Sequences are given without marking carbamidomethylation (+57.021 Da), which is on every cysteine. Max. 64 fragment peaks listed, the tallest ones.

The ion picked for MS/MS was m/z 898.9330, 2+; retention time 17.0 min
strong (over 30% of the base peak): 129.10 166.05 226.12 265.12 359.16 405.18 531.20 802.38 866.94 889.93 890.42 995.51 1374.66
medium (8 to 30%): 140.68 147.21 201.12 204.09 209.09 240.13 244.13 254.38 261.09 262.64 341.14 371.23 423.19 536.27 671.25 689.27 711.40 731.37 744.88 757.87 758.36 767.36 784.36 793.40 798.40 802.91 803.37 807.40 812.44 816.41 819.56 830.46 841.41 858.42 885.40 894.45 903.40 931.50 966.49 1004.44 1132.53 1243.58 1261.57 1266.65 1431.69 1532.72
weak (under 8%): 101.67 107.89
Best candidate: DKDGDGTITTKELGTVM[Oxidation]
Match confidence: 0.99
Could also be: nothing close
Theoretical neutral mass: 1795.8510 Da | Precursor mass error: +0.3 ppm | Share of listed intensity explained: 70% | Protein: Calmodulin-1 (CALM1, P0DP23) | Position in protein: 21-37 | Organism: Homo sapiens | Measured neutral mass: 1795.851 Da | Residues whose order the peaks leave open: G4-D5, G6-T7
Identified fragments:
y1: 166.05
y2-CH4SO: 201.12
b2-H2O: 226.12
b2: 244.13
y2: 265.12
b3-H2O: 341.14
b3: 359.16
y4-H2O: 405.18
y4: 423.19
b5: 531.20
y5: 536.27
b7-H2O: 671.25
b7: 689.27
b15-H2O++: 757.87
b15-NH3++: 758.36
b8-H2O: 784.36
y7: 793.40
b16-H2O++: 807.40
b16++: 816.41
y16++: 841.41
b9-H2O: 885.40
p-H2O++: 889.93
p-NH3++: 890.42
y8: 894.45
b9: 903.40
y9-CH4SO: 931.50
y9: 995.51
b10: 1004.44
b11: 1132.53
b12-H2O: 1243.58
b12: 1261.57
y12: 1266.65
b13: 1374.66
b14: 1431.69
b15: 1532.72

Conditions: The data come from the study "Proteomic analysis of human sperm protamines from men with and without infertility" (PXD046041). This sample is of Homo sapiens origin. The study assesses protamine isoforms and post-translational modifications in human sperm to find how they differ in infertile men with reduced sperm motility or low sperm count. Sperm from fertile normozoospermic men, infertile asthenozoospermic men and infertile oligoasthenoteratozoospermic men were analysed by top-down and bottom-up LC-MS. These bottom-up runs digest gel-isolated protamine bands with trypsin, chymotrypsin or elastase. Sample conditions: material: sperm; extract: acid-extracted protamines, gel bands of protamine 1 and 2. The digesting enzyme was chymotrypsin. Data acquired on Orbitrap Fusion Lumos.